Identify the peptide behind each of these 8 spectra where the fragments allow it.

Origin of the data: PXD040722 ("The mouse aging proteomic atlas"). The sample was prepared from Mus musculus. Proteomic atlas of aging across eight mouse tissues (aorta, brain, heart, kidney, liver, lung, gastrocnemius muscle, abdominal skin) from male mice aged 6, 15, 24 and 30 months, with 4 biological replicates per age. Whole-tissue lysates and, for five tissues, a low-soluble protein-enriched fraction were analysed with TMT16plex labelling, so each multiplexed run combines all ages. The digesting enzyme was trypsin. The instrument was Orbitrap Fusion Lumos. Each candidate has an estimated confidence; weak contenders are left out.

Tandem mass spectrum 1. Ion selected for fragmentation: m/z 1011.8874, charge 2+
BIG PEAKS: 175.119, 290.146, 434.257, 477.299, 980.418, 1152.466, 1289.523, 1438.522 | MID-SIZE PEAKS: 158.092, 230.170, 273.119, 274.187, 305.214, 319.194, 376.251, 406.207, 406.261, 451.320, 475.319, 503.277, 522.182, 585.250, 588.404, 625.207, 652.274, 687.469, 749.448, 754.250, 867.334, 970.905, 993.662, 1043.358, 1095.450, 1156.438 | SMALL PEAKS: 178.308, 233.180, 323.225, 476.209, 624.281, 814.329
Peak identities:
y1 +R 175.119
y2 +D 290.146
y4 +AD 476.209
y5 +C[+45.9877] 625.207
y6 +E 754.250
y7 +L 867.334
y8 +L 980.418
y9 +D 1095.450
y10 +G 1152.466
y11 +H 1289.523
y12 +C[+45.9877] 1438.522
b1 +[+304.2071]-E 434.257
b2 +C[+47.9847] 585.250
b6 1043.358
b7 +L 1156.438
y1-17 158.092
y2-17 273.119
a1 406.261
whole tag 305.214
Matches:
* [+304.2071]-EC[+47.9847]C[+45.9877]HGDLLEC[+45.9877]ADDR (prob. 40%)

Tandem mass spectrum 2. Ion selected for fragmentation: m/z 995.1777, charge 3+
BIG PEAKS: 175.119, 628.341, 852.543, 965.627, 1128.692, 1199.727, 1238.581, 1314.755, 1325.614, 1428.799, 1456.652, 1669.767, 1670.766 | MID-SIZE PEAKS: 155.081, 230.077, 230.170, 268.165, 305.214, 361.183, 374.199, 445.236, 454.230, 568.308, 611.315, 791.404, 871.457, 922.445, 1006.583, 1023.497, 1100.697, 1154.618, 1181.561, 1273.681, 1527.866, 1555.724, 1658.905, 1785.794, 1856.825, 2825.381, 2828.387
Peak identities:
y1 +R 175.119
y3 +AD 361.183
y6 +PGI 628.341
y7 +Y 791.404
y8 +M 922.445
y9 +T 1023.497
y11 +GT 1181.561
y12 +G 1238.581
y13 +S 1325.614
y14 +M 1456.652
y15 +V 1555.724
y16 +N 1669.767
b2 +(tmtpro)-K(tmtpro)D 852.543
b3 +L 965.627
b4 +Y 1128.692
b5 +A 1199.727
b6 +N(deam) 1314.755
b7 +N 1428.799
b8 +V 1527.866
b9 +M 1658.905
y6-17 611.315
a4 1100.697
internal PG 155.081
internal N(deam)N 230.077
internal PGI 268.165
internal PGIAD 454.230
whole tag 305.214
Matches:
* (tmtpro)-K(tmtpro)DLYAN(deam)NVMSGGTTMYPGIADR (prob. 95%)

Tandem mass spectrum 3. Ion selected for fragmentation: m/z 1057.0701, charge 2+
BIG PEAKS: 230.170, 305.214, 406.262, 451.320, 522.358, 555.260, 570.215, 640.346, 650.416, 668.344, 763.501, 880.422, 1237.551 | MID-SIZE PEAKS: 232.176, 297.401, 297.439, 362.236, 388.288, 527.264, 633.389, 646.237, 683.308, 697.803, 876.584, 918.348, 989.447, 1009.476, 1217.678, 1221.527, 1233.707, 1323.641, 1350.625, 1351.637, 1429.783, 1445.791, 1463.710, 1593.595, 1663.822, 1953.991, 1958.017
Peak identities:
y1 +K[+304.2071] 451.320
y2 +A 522.358
y3 +Q 650.416
y4 +I 763.501
y5 +I 876.584
y8 +QND 1233.707
y10 +PD 1445.791
b1 +[+304.2071]-T 406.262
b2 +C[+45.9877] 555.260
b3 +L 668.344
b5 +PD 880.422
b8 +QND 1237.551
b9 +I 1350.625
b10 +I 1463.710
y3-17 633.389
a2 527.264
a3 640.346
internal PDQND 570.215
whole tag 305.214
Matches:
* [+304.2071]-TC[+45.9877]LPDQNDIIQAK[+304.2071] (prob. 90%)

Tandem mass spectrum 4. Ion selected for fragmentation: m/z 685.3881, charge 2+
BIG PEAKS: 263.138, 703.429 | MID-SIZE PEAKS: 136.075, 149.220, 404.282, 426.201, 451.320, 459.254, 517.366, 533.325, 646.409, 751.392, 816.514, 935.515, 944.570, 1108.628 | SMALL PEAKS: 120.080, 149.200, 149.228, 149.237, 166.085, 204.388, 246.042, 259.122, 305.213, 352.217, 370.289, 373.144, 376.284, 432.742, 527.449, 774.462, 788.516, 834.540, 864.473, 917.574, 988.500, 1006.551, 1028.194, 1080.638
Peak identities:
y1 +F 166.085
y2 +P 263.138
y3 +Y 426.201
b1 +(tmtpro)-V 404.282
b2 +L 517.366
b3 +E 646.409
b4 +G 703.429
b5 +L 816.514
b6 +Q 944.570
a1 376.284
a5 788.516
imm F 120.080
imm Y 136.075
whole tag 305.213
Matches:
* (tmtpro)-VLEGLQYPF (prob. 99%)

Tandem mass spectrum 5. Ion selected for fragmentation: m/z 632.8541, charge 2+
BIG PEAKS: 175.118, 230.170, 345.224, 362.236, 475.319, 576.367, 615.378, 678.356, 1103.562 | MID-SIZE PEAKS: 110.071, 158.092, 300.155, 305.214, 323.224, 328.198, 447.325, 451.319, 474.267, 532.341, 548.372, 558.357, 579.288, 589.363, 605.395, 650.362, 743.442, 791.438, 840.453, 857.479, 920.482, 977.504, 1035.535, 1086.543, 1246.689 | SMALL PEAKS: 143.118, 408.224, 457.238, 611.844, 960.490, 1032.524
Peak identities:
y1 +R 175.118
y3 +GI 345.224
y4 +E 474.267
y7 +GVL 743.442
y8 +N 857.479
b1 +[+304.2071]-C 408.224
b3 +NG 579.288
b4 +V 678.356
b5 +L 791.438
b6 +E 920.482
b7 +G 977.504
y1-17 158.092
y3-17 328.198
y4-17 457.238
y8-17 840.453
a4 650.362
internal LEG 300.155
whole tag 305.214
Matches:
* [+304.2071]-CNGVLEGIR (prob. 90%)

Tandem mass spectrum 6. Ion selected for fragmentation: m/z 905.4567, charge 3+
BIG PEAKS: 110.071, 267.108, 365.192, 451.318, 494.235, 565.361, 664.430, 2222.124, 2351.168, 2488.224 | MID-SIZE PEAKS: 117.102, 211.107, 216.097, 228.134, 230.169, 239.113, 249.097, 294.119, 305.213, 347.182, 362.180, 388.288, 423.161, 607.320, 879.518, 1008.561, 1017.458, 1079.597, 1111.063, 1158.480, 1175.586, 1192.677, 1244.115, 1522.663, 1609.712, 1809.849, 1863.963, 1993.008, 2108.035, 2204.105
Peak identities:
y1 +K(tmtpro) 451.318
y2 +N 565.361
y3 +V 664.430
y5 +SQ 879.518
y6 +E 1008.561
y7 +A 1079.597
y8 +I 1192.677
y14 1863.963
y15 +E 1993.008
y16 +D 2108.035
y17^2+ +L 1111.063
y18^2+ +E 1175.586
y19^2+ +H 1244.115
b2 +VQ 228.134
b3 +H 365.192
b4 +E 494.235
b5 +L 607.320
b13 1522.663
y17-17 2204.105
b2-17 211.107
b3-18 347.182
b18-17^2+ 1017.458
internal SQ 216.097
internal HE-28 239.113
internal HE-18 249.097
internal HE 267.108
imm H 110.071
whole tag 305.213
Matches:
* VQHELDEAEERADIAESQVNK(tmtpro) (prob. 99%)

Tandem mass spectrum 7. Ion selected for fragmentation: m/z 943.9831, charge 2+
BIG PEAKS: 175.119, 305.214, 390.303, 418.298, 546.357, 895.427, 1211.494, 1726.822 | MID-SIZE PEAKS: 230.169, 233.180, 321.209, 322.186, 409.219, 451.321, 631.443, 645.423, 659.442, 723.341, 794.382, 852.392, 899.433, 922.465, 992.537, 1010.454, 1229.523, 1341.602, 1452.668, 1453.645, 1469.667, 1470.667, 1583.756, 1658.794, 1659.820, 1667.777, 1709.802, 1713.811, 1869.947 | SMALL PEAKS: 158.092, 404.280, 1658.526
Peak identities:
y1 +R 175.119
y2 +F 322.186
y3 +S 409.219
y6 +GQE 723.341
y7 +A 794.382
y8 +T 895.427
y9 +D 1010.454
y11 +IW(diox) 1341.602
y12 +Q 1469.667
b1 +(tmtpro)-L 418.298
b2 +Q 546.357
b3 +I 659.442
b5 +W(diox)D 992.537
y1-17 158.092
y10-17 1211.494
a1 390.303
a3 631.443
whole tag 305.214
Matches:
* (tmtpro)-LQIW(diox)DTAGQESFR (prob. 90%)

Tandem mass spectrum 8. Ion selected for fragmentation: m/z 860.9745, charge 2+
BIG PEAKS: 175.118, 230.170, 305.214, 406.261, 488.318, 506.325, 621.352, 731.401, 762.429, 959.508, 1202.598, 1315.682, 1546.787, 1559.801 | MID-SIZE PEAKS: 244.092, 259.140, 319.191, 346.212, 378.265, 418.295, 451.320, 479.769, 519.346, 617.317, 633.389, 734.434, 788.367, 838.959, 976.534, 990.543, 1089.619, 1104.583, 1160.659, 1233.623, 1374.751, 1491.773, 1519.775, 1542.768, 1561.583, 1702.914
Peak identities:
y1 +R 175.118
y4 +VLT 488.318
y6 +NQ(deam) 731.401
y8 +VE 959.508
y10 +NE 1202.598
y11 +I 1315.682
b1 +(tmtpro)-T 406.261
b2 +I 519.346
b3 +N 633.389
b4 +E 762.429
b6 +VE 990.543
b7 +N 1104.583
b8 +Q(deam) 1233.623
y2-17 259.140
a1 378.265
a4 734.434
internal NE 244.092
whole tag 305.214
Matches:
* (tmtpro)-TINEVENQ(deam)VLTR (prob. 95%)